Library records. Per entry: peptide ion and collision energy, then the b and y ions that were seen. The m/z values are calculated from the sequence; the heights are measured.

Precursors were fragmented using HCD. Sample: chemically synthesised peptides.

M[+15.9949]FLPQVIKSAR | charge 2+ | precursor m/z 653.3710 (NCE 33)
175.119	8.7 <y(1)>
295.111	30.6 <b(2)>
333.188	2.0 <y(3)>
408.195	33.8 <b(3)>
449.777	21.7 <y(8)^2>
461.283	4.6 <y(4)>
506.319	8.9 <y(9)^2>
574.367	7.8 <y(5)>
673.436	7.2 <y(6)>
801.494	3.9 <y(7)>
898.547	100.0 <y(8)>
1011.631	9.0 <y(9)>

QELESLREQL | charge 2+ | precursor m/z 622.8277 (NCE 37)
132.102	6.7 <y(1)>
258.108	26.0 <b(2)>
260.160	3.0 <y(2)>
371.193	8.7 <b(3)>
493.251	2.0 <b(8)^2>
545.304	21.8 <y(4)>
557.280	11.7 <b(9)^2>
658.388	20.0 <y(5)>
745.420	84.6 <y(6)>
856.452	25.7 <b(7)>
874.463	100.0 <y(7)>
985.495	3.6 <b(8)>
987.547	89.2 <y(8)>
1116.589	17.0 <y(9)>

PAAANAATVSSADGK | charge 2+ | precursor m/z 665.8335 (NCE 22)
147.113	4.8 <y(1)>
169.097	39.8 <b(2)>
204.134	68.7 <y(2)>
240.134	49.4 <b(3)>
311.171	56.8 <b(4)>
319.161	39.3 <y(3)>
390.198	10.9 <y(4)>
425.214	30.0 <b(5)>
477.230	16.9 <y(5)>
496.251	42.8 <b(6)>
564.262	47.1 <y(6)>
567.289	28.7 <b(7)>
581.789	2.5 <y(13)^2>
617.307	2.8 <y(14)^2>
663.331	29.9 <y(7)>
668.336	14.1 <b(8)>
764.378	63.4 <y(8)>
767.405	14.6 <b(9)>
835.416	100.0 <y(9)>
854.437	5.1 <b(10)>
906.453	44.5 <y(10)>
941.469	3.7 <b(11)>
1012.506	4.3 <b(12)>
1020.496	68.6 <y(11)>
1091.533	41.8 <y(12)>
1127.533	56.6 <b(13)>
1162.570	61.0 <y(13)>
1233.607	10.7 <y(14)>

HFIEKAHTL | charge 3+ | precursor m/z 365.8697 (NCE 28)
132.102	27.4 <y(1)>
233.150	15.1 <y(2)>
285.135	100.0 <b(2)>
285.174	3.7 <y(5)^2>
349.695	2.5 <y(6)^2>
363.700	2.8 <b(6)^2>
370.208	9.6 <y(3)>
398.219	49.7 <b(3)>
406.237	1.8 <y(7)^2>
432.230	54.5 <b(7)^2>
441.246	21.3 <y(4)>
479.771	2.6 <y(8)^2>
482.754	24.4 <b(8)^2>
527.261	19.5 <b(4)>
569.341	13.8 <y(5)>
655.356	4.0 <b(5)>
698.383	24.0 <y(6)>
726.393	17.1 <b(6)>
811.467	2.0 <y(7)>

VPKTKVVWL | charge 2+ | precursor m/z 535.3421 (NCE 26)
132.102	6.4 <y(1)>
197.128	7.5 <b(2)>
318.181	16.3 <y(2)>
325.223	2.0 <b(3)>
437.281	12.6 <y(7)^2>
469.795	28.3 <b(8)^2>
485.808	100.0 <y(8)^2>
554.366	3.2 <b(5)>
644.413	1.9 <y(5)>
653.434	9.1 <b(6)>
745.461	10.7 <y(6)>
752.503	17.2 <b(7)>
873.556	16.8 <y(7)>
938.582	2.3 <b(8)>
970.608	8.4 <y(8)>

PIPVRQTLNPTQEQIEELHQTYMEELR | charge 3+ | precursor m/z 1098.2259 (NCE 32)
175.119	30.6 <y(1)>
211.144	45.8 <b(2)>
288.203	55.5 <y(2)>
308.197	3.2 <b(3)>
407.265	2.3 <b(4)>
417.246	19.9 <y(3)>
510.303	6.7 <b(9)^2>
546.288	14.3 <y(4)>
563.366	9.9 <b(5)>
603.782	58.9 <y(9)^2>
609.354	4.4 <b(11)^2>
660.324	13.7 <y(10)^2>
673.383	5.6 <b(12)^2>
677.329	17.8 <y(5)>
691.425	3.1 <b(6)>
724.846	9.9 <y(11)^2>
737.904	19.9 <b(13)^2>
789.367	11.0 <y(12)^2>
792.473	9.7 <b(7)>
801.934	16.6 <b(14)^2>
840.392	29.5 <y(6)>
845.909	9.6 <y(13)^2>
858.476	11.1 <b(15)^2>
905.557	22.6 <b(8)>
909.938	6.1 <y(14)^2>
922.997	11.0 <b(16)^2>
941.440	73.2 <y(7)>
974.459	5.7 <y(15)^2>
987.518	18.0 <b(17)^2>
1019.600	100.0 <b(9)>
1038.489	5.8 <y(16)^2>
1044.060	9.1 <b(18)^2>
1069.498	95.4 <y(8)>
1089.013	3.9 <y(17)^2>
1112.590	19.3 <b(19)^2>
1137.539	19.0 <y(18)^2>
1176.619	13.6 <b(20)^2>
1194.560	5.0 <y(19)^2>
1206.557	93.9 <y(9)>
1217.700	12.7 <b(11)>
1227.143	3.7 <b(21)^2>
1308.674	3.4 <b(22)^2>
1319.641	28.9 <y(10)>
1345.759	12.2 <b(12)>
1374.195	4.9 <b(23)^2>
1438.716	5.4 <b(24)^2>
1448.684	24.8 <y(11)>
1474.801	14.4 <b(13)>
1503.237	4.5 <b(25)^2>
1541.767	18.0 <y(25)^2>
1577.726	38.2 <y(12)>
1602.860	7.7 <b(14)>
1690.811	14.0 <y(13)>
1715.944	3.7 <b(15)>
1818.869	4.3 <y(14)>
1844.986	5.5 <b(16)>
1974.029	5.2 <b(17)>

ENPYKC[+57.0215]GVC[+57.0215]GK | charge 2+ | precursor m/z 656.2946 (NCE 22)
147.113	1.7 <y(1)>
204.134	5.6 <y(2)>
244.093	13.9 <b(2)>
364.165	7.9 <y(3)>
504.209	2.9 <b(4)>
520.255	4.8 <y(5)>
534.752	100.0 <y(9)^2>
591.773	26.7 <y(10)^2>
632.304	1.0 <b(5)>
680.285	14.9 <y(6)>
792.334	1.1 <b(6)>
808.380	8.0 <y(7)>
948.424	1.8 <b(8)>
971.444	3.3 <y(8)>
1068.496	20.5 <y(9)>
1108.455	1.2 <b(9)>